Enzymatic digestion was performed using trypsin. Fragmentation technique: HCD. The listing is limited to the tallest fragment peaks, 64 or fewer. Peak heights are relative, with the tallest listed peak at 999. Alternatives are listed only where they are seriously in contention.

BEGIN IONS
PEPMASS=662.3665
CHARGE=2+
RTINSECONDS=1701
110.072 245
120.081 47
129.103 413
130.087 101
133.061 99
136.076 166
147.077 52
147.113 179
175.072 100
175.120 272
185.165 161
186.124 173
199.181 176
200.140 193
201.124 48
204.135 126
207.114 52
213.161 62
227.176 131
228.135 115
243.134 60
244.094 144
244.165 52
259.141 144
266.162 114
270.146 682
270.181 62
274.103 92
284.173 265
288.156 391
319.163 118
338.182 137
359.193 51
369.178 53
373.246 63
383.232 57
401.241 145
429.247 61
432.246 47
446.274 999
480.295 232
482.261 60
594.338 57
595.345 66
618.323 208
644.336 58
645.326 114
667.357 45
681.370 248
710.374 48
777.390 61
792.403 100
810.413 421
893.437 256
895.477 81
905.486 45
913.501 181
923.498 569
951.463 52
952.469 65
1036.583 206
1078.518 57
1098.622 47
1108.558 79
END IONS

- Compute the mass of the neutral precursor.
  1322.718 Da, calculated as (m/z − 1.00728) × 2.

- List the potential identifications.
  SSLLLQ[Deamidated]SNPVHK [confident]

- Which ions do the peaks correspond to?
  110.072: immonium H; 129.103: y1-H2O; 130.087: y1-NH3; 147.077: a2; 147.113: y1; 175.072: b2; 199.181: internal LL-CO; 201.124: internal SL; 227.176: internal LL; 243.134: internal LQ[Deamidated]; 266.162: y2-H2O; 270.146: b3-H2O; 284.173: y2; 288.156: b3; 373.246: a4; 383.232: b4-H2O; 401.241: b4; 480.295: y4; 594.338: y5; 681.370: y6; 792.403: y7-H2O; 810.413: y7; 905.486: y8-H2O; 923.498: y8; 1036.583: y9

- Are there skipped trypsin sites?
  Missed sites: 0.